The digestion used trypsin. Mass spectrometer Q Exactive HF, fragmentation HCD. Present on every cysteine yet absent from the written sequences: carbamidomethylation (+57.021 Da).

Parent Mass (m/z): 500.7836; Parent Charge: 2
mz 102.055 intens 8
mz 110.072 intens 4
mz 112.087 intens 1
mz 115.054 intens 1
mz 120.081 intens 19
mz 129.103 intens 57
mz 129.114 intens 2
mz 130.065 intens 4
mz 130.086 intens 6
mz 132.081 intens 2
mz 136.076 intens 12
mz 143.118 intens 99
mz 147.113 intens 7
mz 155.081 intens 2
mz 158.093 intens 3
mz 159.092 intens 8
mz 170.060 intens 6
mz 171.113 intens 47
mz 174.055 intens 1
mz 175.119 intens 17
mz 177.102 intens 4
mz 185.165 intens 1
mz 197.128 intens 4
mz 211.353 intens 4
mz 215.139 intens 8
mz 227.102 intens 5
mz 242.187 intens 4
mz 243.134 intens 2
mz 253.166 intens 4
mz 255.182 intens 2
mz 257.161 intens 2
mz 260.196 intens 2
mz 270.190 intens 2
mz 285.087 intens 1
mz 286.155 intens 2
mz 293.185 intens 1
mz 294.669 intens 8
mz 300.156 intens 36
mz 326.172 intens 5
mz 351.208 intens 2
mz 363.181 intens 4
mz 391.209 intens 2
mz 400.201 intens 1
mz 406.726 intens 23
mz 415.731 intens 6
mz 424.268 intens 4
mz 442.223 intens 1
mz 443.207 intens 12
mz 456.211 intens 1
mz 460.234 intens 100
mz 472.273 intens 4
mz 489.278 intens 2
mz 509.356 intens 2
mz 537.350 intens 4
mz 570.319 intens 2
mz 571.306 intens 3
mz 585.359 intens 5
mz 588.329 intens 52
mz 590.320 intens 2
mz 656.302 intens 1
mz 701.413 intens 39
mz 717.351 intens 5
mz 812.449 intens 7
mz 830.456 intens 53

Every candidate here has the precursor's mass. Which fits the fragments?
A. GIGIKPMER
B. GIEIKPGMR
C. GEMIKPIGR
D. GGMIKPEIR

B - GIEIKPGMR. Counting the matched b and y ions gives 5 for A, 12 for B, 2 for C and 2 for D.

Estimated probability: 0.99
Ion assignments: y1 175.119; y3 363.181; y4 460.234; y5 588.329; y5++ 294.669; y6 701.413; y6++ 351.208; y7 830.456; y7++ 415.731; y8++ 472.273; b2 171.113; b3 300.156; y1-NH3 158.093; y4-H2O 442.223; y4-NH3 443.207; y5-NH3 571.306; y5-NH3++ 286.155; y7-H2O 812.449; y7-H2O++ 406.726; a2 143.118; int(PG) 155.081; int(IE-CO) 215.139; int(IK) 242.187; int(IE) 243.134; imm(E) 102.055; imm(R-NH3) 112.087; imm(R) 129.114